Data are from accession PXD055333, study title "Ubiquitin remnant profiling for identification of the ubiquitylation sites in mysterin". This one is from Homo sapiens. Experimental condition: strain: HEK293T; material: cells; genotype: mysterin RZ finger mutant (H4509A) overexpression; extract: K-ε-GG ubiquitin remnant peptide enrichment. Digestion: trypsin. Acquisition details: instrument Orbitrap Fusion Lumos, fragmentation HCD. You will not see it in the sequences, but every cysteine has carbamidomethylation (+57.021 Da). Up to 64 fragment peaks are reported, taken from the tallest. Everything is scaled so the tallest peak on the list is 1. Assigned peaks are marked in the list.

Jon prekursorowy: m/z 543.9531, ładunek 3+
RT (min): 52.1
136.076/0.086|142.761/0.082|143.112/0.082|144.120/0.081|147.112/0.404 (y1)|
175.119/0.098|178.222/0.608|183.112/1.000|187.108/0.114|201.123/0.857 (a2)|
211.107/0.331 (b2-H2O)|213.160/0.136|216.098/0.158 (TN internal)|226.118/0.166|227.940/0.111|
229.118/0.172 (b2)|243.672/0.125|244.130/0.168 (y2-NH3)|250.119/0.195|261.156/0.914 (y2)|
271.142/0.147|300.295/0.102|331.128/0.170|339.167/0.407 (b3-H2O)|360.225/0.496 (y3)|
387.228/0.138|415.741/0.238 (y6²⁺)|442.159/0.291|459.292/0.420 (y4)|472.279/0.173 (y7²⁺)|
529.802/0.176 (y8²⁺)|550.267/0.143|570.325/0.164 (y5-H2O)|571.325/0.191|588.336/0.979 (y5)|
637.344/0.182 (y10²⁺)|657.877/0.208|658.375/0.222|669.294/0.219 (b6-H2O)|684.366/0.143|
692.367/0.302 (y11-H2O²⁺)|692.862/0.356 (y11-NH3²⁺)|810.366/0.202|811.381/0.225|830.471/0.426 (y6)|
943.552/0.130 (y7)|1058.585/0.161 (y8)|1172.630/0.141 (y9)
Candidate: EVQTNDLK[GG]EVVNK
Estimated probability: 99%
Theoretical neutral mass: 1628.8370 Da | Precursor mass error: +0.3 ppm | Intensity explained: 61% | Backbone bonds with an ion: 11 of 12 | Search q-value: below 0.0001 | From protein: Small ribosomal subunit protein eS1 (RPS3A, P61247) | Location: 175-187 | Protein's organism: Homo sapiens | Observed mass: 1628.837 Da